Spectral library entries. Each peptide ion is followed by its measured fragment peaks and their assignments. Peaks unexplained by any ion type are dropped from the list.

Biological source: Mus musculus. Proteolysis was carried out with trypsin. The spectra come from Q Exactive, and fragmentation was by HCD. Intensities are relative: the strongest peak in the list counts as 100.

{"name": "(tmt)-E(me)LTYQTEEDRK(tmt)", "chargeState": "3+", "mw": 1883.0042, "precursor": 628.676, "peaks": {"101.07": [4, "imm. Q"],"102.06": [9, "imm. E"],"112.09": [3, "imm. R-NH3"],"136.08": [20, "imm. Y"],"230.17": [100, "tag ion"],"258.18": [5, "y2-NH3++"],"266.69": [34, "y2++"],"272.14": [4, "int. DR"],"292.13": [4, "int. YQ"],"315.20": [5, "y3-H2O++"],"315.69": [6, "y3-NH3++"],"324.21": [24, "y3++"],"345.23": [10, "a1"],"373.23": [23, "b1"],"376.28": [30, "y1"],"388.73": [10, "y4++"],"458.32": [4, "a2"],"486.31": [17, "b2"],"515.35": [9, "y2-NH3"],"532.38": [11, "y2"],"569.35": [9, "b3-H2O"],"587.36": [23, "b3"],"630.38": [8, "y3-NH3"],"647.40": [5, "y3"],"699.86": [4, "y9++"],"732.41": [4, "b4-H2O"],"746.37": [5, "b10-NH3++"],"750.42": [10, "b4"],"878.49": [9, "b5"],"1108.58": [3, "b7"]}}
Estimated probability: 0.90

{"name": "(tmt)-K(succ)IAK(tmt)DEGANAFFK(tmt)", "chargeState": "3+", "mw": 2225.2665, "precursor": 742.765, "peaks": {"102.06": [4, "imm. E"],"120.08": [6, "imm. F"],"230.17": [100, "tag ion"],"358.27": [5, "y1-H2O"],"376.28": [45, "y1"],"430.29": [6, "a1"],"458.28": [20, "b1"],"500.33": [3, "b4++"],"523.35": [16, "y2"],"557.85": [16, "b5++"],"571.37": [6, "b2"],"622.36": [4, "b6++"],"642.41": [4, "b3"],"650.88": [4, "b7++"],"651.38": [4, "b7++ isotope"],"670.41": [10, "y3"],"686.40": [3, "b8++"],"778.94": [5, "b10++"],"828.46": [4, "y11++"],"828.97": [5, "y11++ isotope"],"852.47": [4, "b11++"],"855.49": [6, "y5"],"885.00": [4, "y12++"],"983.55": [4, "y7"],"1112.59": [4, "y8"]}}
Estimated probability: 0.90